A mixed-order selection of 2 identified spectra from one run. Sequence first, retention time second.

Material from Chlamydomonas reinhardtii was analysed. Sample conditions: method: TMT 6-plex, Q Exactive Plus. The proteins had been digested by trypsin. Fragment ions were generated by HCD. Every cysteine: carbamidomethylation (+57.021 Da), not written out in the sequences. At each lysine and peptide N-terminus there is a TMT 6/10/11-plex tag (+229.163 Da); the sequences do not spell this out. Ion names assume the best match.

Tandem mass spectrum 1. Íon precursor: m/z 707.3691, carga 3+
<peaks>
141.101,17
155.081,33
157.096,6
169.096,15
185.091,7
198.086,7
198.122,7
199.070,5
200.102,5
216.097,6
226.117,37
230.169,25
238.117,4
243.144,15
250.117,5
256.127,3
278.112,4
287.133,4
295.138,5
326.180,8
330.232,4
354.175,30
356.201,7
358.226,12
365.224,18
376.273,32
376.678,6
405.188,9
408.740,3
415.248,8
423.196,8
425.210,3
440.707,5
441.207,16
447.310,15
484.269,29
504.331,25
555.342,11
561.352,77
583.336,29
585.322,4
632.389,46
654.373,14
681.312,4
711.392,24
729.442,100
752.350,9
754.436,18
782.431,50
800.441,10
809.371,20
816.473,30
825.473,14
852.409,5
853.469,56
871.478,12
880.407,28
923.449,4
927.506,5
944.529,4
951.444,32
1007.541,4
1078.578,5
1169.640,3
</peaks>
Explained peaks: y1 +K (376.27), y2 +A (447.31), y3 +G (504.33), y4 +G (561.35), y5 +A (632.39), y6 +P (729.44), y6++ (365.22), y7 +S (816.47), y7++ (408.74), y8 +Q (944.53), y11 +PGA (1169.64), y11++ (585.32), b1 +Q (358.23), b2 +G (415.25), b4 +S(+79.97)V (681.31), b5 +A (752.35), b6 +G (809.37), b7 +A (880.41), b8 +A (951.44), y8-NH3 (927.51), b3-H3PO4 (484.27), b4-H3PO4 (583.34), b5-H3PO4 (654.37), b6-H3PO4 (711.39), b7-H3PO4 (782.43), b8-H3PO4 (853.47), b10-H3PO4 (1007.54), b11-H3PO4 (1078.58), a1 (330.23), a7 (852.41), a8 (923.45), internal AP-CO (141.10), internal PG (155.08), internal SP-CO (157.10), internal AP (169.10), internal SP (185.09), internal QS-H2O (198.09), internal AQ (200.10), internal QS (216.10), internal APG (226.12), internal SPA-H2O (238.12), internal SPA (256.13), internal AQS (287.13), internal PGAQ (354.18), internal PGAQS (441.21), tag ion (230.17)
Assignment: QGS(+79.97)VAGAAPGAQSPAGGAK
Estimated probability: 0.99
Eluted at 124.4 min

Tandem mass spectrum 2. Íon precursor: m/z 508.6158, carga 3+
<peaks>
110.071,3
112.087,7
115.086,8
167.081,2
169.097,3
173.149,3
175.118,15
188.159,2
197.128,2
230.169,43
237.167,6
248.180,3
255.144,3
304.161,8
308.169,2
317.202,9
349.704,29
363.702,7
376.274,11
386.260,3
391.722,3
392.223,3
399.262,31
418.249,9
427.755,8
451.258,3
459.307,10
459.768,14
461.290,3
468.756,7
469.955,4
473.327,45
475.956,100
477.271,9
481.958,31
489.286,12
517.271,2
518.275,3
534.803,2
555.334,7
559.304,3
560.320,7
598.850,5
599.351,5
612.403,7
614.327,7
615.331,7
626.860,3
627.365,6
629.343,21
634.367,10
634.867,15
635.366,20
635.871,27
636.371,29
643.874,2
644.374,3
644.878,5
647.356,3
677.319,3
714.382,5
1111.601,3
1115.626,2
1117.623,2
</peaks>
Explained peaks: y1 +K (376.27), y2 +P (473.33), y2++ (237.17), y5++ +PAR (399.26), y7++ +AS(+79.97) (518.28), b1 +S (317.20), b2 +T (418.25), b3 +A (489.29), b4 +A (560.32), y3-NH3 (612.40), y9-H3PO4++ (555.33), b5-H3PO4 (629.34), b8-H3PO4++ (477.27), a3 (461.29), p-H3PO4+++ (475.96), internal PA (169.10), imm R-NH3 (112.09), tag ion (230.17)
Assignment: STAAS(+79.97)PARPK
Estimated probability: 0.99
Eluted at 77.7 min